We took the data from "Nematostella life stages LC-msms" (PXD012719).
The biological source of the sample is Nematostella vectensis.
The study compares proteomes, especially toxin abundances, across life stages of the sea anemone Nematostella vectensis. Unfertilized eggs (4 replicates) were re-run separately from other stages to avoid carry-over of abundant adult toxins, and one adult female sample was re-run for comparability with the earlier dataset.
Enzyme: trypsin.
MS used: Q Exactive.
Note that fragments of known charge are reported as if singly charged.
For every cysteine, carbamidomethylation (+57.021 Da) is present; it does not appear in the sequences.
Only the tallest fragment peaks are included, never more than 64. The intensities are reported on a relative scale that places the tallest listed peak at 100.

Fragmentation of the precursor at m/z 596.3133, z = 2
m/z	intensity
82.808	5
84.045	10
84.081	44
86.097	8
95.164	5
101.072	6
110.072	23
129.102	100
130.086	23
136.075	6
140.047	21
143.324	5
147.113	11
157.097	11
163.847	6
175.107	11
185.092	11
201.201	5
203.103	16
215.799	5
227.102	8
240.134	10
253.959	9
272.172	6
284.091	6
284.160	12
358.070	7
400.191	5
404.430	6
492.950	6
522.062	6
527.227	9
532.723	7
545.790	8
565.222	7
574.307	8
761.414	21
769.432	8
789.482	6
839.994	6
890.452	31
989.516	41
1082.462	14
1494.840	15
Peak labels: y1 +K (147.113); y6 (761.414); y7 +E (890.452); y8 +V (989.516); y9^2 +T (545.790); b2 +TT (203.103); y1-18 (129.102); y1-17 (130.086); b2-18 (185.092); b3-18 (284.160); a2 (175.107); E-18 immonium (84.045); K-17 immonium (84.081); L/I immonium (86.097)
Putative IDs:
1. TTVESEELRK, probability 99%
Modifications: none
Theoretical neutral mass: 1190.6143 Da
Precursor error: -1.9 ppm
Explained intensity: 58%
Bond coverage: 5 of 9
Source protein: Arsenite methyltransferase (NEMVEDRAFT_v1g98842, A7RZM6)
Precursor neutral mass: 1190.612 Da
Stretches of unproven order: S5-R9